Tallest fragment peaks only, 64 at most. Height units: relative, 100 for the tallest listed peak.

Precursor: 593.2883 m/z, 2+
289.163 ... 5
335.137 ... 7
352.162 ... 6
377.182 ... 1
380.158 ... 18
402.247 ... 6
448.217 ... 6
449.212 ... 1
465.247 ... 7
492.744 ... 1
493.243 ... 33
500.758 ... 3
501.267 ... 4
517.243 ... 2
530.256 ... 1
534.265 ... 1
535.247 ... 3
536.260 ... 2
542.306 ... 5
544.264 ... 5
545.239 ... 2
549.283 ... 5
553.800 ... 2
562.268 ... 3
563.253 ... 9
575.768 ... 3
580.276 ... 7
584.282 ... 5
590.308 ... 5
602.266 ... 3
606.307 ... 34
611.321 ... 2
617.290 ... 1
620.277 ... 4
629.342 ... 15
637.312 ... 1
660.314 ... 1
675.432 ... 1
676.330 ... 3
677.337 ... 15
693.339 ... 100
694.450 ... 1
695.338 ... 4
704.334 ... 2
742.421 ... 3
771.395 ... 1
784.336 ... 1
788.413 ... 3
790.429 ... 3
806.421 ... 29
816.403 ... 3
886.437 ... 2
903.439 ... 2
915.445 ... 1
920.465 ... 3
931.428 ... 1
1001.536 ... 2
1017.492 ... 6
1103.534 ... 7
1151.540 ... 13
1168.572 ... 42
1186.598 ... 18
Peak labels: y2 at 289.163 | y3 at 402.247 | y4 at 549.283 | y5 at 606.307 | y6 at 693.339 | y7 at 806.421 | y8 at 920.465 | b4 at 380.158 | b5 at 493.243 | b6 at 580.276 | b8 at 784.336 | y5-64 at 542.306 | y6-64 at 629.342 | y7-64 at 742.421 | y7-18 at 788.413 | y8-17 at 903.439 | b6-18 at 562.268 | b6-17 at 563.253 | a4 at 352.162 | a5 at 465.247 | p-18^2 at 584.282
Match: [Gln->pyro-Glu]-QGPNLSGM[Oxidation]INR
How sure: confident, 99%
Molecular formula: C48H80N16O17S
Calculated mass: 1184.5608 Da
Matched intensity: 62%
Backbone bonds with an ion: 7 of 10
Source protein: Cytochrome c (AM587_10014614, W2LXK5)
Order taken from the database: Q1-P3, N10-R11

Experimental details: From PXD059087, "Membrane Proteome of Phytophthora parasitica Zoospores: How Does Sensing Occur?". The sample was obtained from Phytophthora nicotianae. Conditions of this sample: material: zoospore flagella membrane fraction; time: zoospore stage; medium: V8 liquid medium, then 2% water agar for 7 days, zoospores released in water; extract: membrane-enriched (Mem-PER), SDS-PAGE gel band in-gel tryptic digest. Protease used: trypsin. MS used: timsTOF Pro.